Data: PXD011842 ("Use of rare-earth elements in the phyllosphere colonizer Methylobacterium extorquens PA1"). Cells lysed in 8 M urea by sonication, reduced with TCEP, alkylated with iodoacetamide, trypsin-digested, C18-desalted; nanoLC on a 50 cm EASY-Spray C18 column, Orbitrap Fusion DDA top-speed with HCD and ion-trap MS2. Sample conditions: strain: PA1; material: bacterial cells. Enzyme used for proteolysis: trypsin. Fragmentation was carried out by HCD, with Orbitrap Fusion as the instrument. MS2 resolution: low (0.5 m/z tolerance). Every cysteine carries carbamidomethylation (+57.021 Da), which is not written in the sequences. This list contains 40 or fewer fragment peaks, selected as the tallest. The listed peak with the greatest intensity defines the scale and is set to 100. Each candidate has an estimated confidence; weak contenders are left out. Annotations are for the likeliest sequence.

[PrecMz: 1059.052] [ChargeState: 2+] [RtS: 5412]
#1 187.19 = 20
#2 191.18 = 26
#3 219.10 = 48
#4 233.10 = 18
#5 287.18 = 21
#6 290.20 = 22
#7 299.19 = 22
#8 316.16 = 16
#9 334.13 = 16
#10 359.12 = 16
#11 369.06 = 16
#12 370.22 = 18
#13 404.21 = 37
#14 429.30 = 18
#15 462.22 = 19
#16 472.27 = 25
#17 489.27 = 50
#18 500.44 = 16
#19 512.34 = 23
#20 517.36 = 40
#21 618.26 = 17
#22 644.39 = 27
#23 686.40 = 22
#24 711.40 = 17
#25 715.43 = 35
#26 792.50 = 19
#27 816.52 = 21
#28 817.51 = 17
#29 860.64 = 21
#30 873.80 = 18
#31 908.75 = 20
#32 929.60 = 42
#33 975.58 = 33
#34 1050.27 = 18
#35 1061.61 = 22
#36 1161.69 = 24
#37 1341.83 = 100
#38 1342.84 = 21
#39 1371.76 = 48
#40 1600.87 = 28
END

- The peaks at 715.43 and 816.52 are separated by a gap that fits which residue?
  For a gap of 101.09, the match is threonine (T), with residue mass 101.05.

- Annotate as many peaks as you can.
  462.22 -> y4 | 715.43 -> y7 | 816.52 -> y8 | 929.60 -> y9 | 1341.83 -> y13 | 1600.87 -> y16 | 219.10 -> b2 | 290.20 -> b3 | 404.21 -> b4 | 517.36 -> b5 | 644.39 -> b7-17 | 191.18 -> a2 | 489.27 -> a5 | 1050.27 -> precursor-18(2+) | 1342.84 -> y13 13C

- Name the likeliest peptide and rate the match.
  AFANIGSDPALMLTGPVDVTK
Match confidence: very high
Other contenders: nothing close